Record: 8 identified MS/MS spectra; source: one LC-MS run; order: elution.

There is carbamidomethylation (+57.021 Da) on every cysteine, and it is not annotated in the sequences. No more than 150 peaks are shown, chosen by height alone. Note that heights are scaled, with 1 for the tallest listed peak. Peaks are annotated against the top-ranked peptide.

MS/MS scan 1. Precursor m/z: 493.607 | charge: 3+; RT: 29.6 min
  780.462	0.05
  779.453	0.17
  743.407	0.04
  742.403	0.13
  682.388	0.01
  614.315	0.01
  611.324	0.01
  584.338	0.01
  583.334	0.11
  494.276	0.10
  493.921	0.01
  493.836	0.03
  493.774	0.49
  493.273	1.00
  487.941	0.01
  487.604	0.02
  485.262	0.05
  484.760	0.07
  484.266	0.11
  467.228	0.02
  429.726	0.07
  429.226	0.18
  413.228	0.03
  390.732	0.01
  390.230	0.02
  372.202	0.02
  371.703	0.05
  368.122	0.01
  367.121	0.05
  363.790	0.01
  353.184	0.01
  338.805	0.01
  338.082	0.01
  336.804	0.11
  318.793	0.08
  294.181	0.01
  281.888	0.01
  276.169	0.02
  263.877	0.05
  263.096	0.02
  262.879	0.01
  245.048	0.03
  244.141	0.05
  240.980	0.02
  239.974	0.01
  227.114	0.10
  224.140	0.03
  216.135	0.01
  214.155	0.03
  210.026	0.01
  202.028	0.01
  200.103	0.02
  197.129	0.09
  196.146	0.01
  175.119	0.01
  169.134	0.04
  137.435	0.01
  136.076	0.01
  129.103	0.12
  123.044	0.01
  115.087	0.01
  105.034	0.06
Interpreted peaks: 175.119 is y1 +R, 276.169 is y2 +T, 413.228 is y3 +H, 484.266 is y4 +A, 583.334 is y5 +V, 779.453 is y7 +PV, 390.230 is y7 2+, 224.140 is b2-H2O, 353.184 is b3-NH3, 467.228 is b4-H2O, 214.155 is a2, 487.604 is p-H2O 3+, 390.732 is y7 2+ isotope, 487.941 is p-H2O 3+ isotope, 584.338 is y5 isotope, 780.462 is y7 isotope
Candidate: QLQDSKPVVAHTR
ID confidence: 0.99
Elemental formula: C63H107N21O20
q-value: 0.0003
Order taken from the database: Q1-K6, P7-V8

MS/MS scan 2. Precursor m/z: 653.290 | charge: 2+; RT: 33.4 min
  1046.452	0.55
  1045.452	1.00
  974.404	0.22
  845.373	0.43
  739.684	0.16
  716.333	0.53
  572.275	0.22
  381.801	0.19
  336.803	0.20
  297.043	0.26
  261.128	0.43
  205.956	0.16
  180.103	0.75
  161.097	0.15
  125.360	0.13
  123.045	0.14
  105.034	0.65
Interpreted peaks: 572.275 is y5, 716.333 is y7 +GS, 845.373 is y8 +E, 974.404 is y9 +E, 1045.452 is y10 +A, 261.128 is b2 +LM(ox), 1046.452 is y10 isotope
Candidate: LM(ox)AEEGSPDANR
ID confidence: 0.90
Elemental formula: C51H84N16O22S
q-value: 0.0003
Order taken from the database: L1-M2, G6-S7, P8-R12

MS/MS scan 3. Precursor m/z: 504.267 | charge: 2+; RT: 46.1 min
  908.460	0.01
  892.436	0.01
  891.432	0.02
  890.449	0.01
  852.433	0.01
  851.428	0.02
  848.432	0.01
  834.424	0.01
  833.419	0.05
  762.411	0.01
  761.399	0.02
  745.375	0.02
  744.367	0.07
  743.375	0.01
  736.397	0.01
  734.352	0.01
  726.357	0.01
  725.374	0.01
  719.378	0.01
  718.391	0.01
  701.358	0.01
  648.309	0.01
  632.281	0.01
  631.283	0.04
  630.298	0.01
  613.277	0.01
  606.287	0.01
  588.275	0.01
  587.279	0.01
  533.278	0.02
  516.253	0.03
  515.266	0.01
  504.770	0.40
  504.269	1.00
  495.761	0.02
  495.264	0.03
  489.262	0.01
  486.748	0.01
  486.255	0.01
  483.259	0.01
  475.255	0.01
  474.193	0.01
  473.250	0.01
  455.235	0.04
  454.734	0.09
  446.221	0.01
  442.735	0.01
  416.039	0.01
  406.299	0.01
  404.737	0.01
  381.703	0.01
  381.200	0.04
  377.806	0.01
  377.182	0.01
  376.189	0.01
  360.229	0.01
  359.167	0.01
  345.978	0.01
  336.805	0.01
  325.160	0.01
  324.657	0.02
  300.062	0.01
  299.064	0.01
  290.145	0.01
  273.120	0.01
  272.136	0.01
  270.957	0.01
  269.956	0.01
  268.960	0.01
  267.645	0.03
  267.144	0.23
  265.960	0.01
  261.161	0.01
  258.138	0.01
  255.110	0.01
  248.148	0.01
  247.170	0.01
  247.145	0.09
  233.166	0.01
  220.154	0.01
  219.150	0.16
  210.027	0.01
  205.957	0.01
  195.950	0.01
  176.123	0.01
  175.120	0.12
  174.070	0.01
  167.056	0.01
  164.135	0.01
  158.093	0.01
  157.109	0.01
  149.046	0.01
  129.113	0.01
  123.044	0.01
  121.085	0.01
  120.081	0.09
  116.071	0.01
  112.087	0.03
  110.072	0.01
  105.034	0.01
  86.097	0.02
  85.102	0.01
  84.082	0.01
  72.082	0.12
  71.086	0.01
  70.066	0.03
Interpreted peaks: 175.120 is y1 +R, 290.145 is y2 +D, 533.278 is y4 +SR, 267.144 is y4 2+, 648.309 is y5 +D, 324.657 is y5 2+, 761.399 is y6 +L, 381.200 is y6 2+, 908.460 is y7 +F, 454.734 is y7 2+, 247.145 is b2 +VF, 360.229 is b3 +L, 475.255 is b4 +D, 718.391 is b6 +SR, 833.419 is b7 +D, 157.109 is y1-H2O, 158.093 is y1-NH3, 272.136 is y2-H2O, 273.120 is y2-NH3, 515.266 is y4-H2O, 516.253 is y4-NH3, 258.138 is y4-H2O 2+, 630.298 is y5-H2O, 631.283 is y5-NH3, 743.375 is y6-H2O, 744.367 is y6-NH3, 890.449 is y7-H2O, 891.432 is y7-NH3, 446.221 is y7-NH3 2+, 701.358 is b6-NH3, 219.150 is a2, 495.264 is p-H2O 2+, 504.269 is p 2+, 233.166 is int. FL-CO, 261.161 is int. FL, 359.167 is int. DSR, 376.189 is int. FLD, 474.193 is int. DSRD, 72.082 is imm. V, 86.097 is imm. L/I, 112.087 is imm. R-NH3, 120.081 is imm. F, 129.113 is imm. R, 121.085 is imm. F isotope, 176.123 is y1 isotope, 220.154 is a2 isotope, 248.148 is b2 isotope, 267.645 is y4 2+ isotope, 325.160 is y5 2+ isotope, 381.703 is y6 2+ isotope, 455.235 is y7 2+ isotope, 495.761 is p-H2O 2+ isotope, 504.770 is p 2+ isotope, 632.281 is y5-NH3 isotope, 745.375 is y6-NH3 isotope, 834.424 is b7 isotope, 892.436 is y7-NH3 isotope
Candidate: VFLDSRDR
ID confidence: 0.99
Elemental formula: C43H70N14O14
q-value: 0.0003
Order taken from the database: S5-R6

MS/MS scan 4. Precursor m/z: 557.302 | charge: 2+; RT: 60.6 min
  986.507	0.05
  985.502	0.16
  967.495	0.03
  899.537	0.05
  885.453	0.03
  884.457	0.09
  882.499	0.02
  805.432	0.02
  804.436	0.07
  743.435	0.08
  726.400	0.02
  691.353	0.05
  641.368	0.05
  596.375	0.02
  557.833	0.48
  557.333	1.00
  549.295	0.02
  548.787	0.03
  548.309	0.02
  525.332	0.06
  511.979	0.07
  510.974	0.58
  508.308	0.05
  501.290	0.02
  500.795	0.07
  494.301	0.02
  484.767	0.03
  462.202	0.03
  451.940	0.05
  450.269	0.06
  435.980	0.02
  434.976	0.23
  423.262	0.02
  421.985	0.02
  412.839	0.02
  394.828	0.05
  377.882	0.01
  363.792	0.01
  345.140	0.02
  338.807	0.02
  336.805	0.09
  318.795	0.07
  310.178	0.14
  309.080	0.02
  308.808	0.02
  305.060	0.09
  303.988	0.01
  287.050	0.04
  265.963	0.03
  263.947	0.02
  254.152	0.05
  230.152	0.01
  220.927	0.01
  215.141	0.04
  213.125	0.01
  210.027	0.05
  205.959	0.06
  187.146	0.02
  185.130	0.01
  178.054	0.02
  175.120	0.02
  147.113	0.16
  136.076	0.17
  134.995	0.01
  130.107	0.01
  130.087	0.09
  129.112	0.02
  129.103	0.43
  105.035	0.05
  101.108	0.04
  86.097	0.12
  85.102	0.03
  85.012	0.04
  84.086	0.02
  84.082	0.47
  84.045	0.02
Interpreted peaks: 147.113 is y1 +K, 310.178 is y2 +Y, 423.262 is y3 +L, 494.301 is y4 +A, 641.368 is y5 +F, 884.457 is y7 +NE, 985.502 is y8 +T, 230.152 is b2 +KT, 691.353 is b6, 804.436 is b7 +L, 967.495 is b8 +Y, 129.103 is y1-H2O, 130.087 is y1-NH3, 213.125 is b2-NH3, 101.108 is a1, 548.787 is p-NH3 2+, 345.140 is int. TNE, 462.202 is int. NEFA, 84.045 is imm. E-H2O, 84.082 is imm. K-NH3, 86.097 is imm. L/I, 136.076 is imm. Y, 130.107 is y1-H2O isotope, 805.432 is b7 isotope, 885.453 is y7 isotope, 986.507 is y8 isotope
Candidate: KTNEFALYK
ID confidence: 0.99
Elemental formula: C52H80N12O15
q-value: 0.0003
Order taken from the database: N3-E4

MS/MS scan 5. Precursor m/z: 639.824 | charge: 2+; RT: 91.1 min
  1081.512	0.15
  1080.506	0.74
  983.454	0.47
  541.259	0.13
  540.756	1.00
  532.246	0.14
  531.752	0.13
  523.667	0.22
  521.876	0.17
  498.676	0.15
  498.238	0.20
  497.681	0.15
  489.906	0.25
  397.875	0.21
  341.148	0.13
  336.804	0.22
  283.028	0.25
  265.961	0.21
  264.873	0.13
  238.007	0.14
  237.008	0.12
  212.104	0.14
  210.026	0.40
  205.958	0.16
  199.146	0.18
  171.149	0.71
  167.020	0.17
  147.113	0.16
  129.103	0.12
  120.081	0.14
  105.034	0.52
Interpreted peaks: 147.113 is y1 +K, 498.238 is y4 +GMY, 983.454 is y8, 1080.506 is y9 +P, 540.756 is y9 2+, 199.146 is b2 +VV, 129.103 is y1-H2O, 531.752 is y9-H2O 2+, 532.246 is y9-NH3 2+, 171.149 is a2, 212.104 is int. PN, 341.148 is int. PNE, 541.259 is y9 2+ isotope, 1081.512 is y9 isotope
Candidate: VVPNELEGMYK
ID confidence: 0.90
Elemental formula: C57H91N13O18S
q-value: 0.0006
Order taken from the database: N4-E7, G8-Y10

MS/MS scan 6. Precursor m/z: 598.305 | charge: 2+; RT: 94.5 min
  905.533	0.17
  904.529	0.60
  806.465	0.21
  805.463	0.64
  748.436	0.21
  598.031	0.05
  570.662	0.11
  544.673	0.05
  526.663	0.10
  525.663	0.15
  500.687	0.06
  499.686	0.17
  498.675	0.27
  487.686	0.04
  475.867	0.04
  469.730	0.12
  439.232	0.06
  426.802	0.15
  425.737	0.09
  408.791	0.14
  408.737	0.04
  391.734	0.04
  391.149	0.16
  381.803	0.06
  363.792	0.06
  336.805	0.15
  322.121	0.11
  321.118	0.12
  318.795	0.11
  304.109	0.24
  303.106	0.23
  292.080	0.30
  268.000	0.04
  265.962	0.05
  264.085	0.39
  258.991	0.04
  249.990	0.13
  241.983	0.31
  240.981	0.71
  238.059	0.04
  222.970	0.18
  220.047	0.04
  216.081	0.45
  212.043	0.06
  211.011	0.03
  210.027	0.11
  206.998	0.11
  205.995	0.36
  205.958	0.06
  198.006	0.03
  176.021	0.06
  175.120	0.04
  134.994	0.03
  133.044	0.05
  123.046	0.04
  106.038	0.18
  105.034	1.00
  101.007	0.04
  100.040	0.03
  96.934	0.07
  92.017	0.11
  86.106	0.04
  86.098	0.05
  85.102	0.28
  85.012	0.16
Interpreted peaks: 175.120 is y1 +R, 439.232 is y3 +YT, 748.436 is y6 +PLV, 805.463 is y7 +G, 904.529 is y8 +V, 292.080 is b2 +CM, 391.149 is b3 +V, 133.044 is a1, 264.085 is a2, 86.098 is imm. L/I, 806.465 is y7 isotope, 905.533 is y8 isotope
Candidate: CMVGPLVYTR
ID confidence: 0.95
Elemental formula: C52H86N14O14S2
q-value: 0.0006
Order taken from the database: C1-M2, P5-V7, Y8-T9

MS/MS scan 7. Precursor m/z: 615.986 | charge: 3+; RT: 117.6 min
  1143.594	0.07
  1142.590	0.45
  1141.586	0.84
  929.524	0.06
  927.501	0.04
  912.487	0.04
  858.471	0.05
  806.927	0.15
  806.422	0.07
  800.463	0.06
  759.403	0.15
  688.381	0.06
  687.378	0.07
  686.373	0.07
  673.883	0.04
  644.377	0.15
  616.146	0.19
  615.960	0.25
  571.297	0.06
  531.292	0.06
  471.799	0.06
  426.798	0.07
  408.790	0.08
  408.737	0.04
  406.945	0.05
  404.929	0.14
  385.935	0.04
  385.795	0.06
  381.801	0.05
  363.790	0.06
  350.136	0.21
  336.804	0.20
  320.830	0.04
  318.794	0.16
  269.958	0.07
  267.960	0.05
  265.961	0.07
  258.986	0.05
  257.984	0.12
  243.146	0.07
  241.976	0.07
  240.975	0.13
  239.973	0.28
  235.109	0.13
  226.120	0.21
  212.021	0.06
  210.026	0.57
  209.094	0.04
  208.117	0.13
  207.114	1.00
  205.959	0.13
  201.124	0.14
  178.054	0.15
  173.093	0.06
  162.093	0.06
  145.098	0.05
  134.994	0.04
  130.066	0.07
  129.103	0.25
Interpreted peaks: 531.292 is y4, 644.377 is y5 +I, 759.403 is y6 +D, 858.471 is y7 +V, 1141.586 is y10 +PGE, 571.297 is y10 2+, 806.422 is y14 2+, 235.109 is b2 +SF, 350.136 is b3 +D, 207.114 is a2, 243.146 is int. NK, 208.117 is a2 isotope, 1142.590 is y10 isotope, 1143.594 is y10 2nd isotope
Candidate: SFDINKPGEVDIENLR
ID confidence: 0.90
Elemental formula: C80H128N22O28
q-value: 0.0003
Protein: protein-synthesizing GTPase (Tc00.1047053503819.30, Q4CPV7)
Location: 267-282
Order taken from the database: S1-F2, I4-K6, P7-E9, E13-R16

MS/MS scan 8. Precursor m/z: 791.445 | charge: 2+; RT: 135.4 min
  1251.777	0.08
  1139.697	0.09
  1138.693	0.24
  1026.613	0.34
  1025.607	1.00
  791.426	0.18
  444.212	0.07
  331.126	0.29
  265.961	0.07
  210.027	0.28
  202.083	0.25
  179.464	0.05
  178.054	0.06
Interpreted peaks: 1025.607 is y9, 1138.693 is y10 +L, 1251.777 is y11 +I, 202.083 is b2 +NS, 331.126 is b3 +E, 444.212 is b4 +I, 1026.613 is y9 isotope, 1139.697 is y10 isotope
Candidate: NSEILPVVEAELLR
ID confidence: 0.90
Elemental formula: C70H120N18O23
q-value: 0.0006
Protein: ATP-dependent DEAD/H RNA helicase, putative (Tc00.1047053506691.14, Q4D976)
Location: 109-122
Order taken from the database: N1-S2, P6-R14

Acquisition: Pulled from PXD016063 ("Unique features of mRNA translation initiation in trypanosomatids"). Organisms in this study: Leishmania tarentolae and Trypanosoma cruzi strain CL Brener. Protease for the digest: trypsin. Run on Q Exactive.